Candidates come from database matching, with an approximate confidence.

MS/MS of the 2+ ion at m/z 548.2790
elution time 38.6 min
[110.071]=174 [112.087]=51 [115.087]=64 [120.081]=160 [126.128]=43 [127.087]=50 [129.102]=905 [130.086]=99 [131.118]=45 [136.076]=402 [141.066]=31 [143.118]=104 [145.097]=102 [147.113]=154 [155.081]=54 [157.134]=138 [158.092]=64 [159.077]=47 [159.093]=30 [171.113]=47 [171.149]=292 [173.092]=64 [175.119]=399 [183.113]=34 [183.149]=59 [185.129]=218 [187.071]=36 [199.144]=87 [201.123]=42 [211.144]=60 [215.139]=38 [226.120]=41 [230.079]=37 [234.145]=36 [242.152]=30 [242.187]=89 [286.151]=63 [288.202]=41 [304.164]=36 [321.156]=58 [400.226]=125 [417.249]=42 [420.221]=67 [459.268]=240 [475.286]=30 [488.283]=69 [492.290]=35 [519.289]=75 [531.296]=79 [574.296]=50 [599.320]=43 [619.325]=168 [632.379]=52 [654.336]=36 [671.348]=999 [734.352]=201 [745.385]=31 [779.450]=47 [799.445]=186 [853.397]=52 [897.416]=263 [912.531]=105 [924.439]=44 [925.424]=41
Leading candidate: VVYDAMIER, secure
Modifications: none
Formula: C48H78N12O15S
Precursor mass error: +0.4 ppm
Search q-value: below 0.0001
Protein match: Receptor-type tyrosine-protein phosphatase zeta (PTPRZ1, G1T4Z5)
Position in protein: 317-325
Taxon: Oryctolagus cuniculus
Precursor neutral mass: 1094.543 Da
Order not shown by the fragments: A5-M6
Fragment annotation:
* 112.087 = imm(R-NH3)
* 136.076 = imm(Y)
* 158.092 = y1-NH3
* 171.149 = a2
* 175.119 = y1
* 199.144 = b2
* 286.151 = y2-H2O
* 304.164 = y2
* 417.249 = y3
* 619.325 = y5
* 734.352 = y6
* 897.416 = y7

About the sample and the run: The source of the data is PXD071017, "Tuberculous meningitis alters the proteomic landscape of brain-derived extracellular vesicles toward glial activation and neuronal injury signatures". The sample was obtained from Oryctolagus cuniculus. Brain-derived extracellular vesicles were isolated from young rabbits with tuberculous meningitis (Mycobacterium tuberculosis infection) and from age-matched uninfected controls. Label-free proteomics compared the EV protein content between infected and uninfected animals, with 5 animals per group. Recorded for this sample: material: brain-derived extracellular vesicles. The protease here was trypsin. Mass spectrometer used: Orbitrap Exploris 240.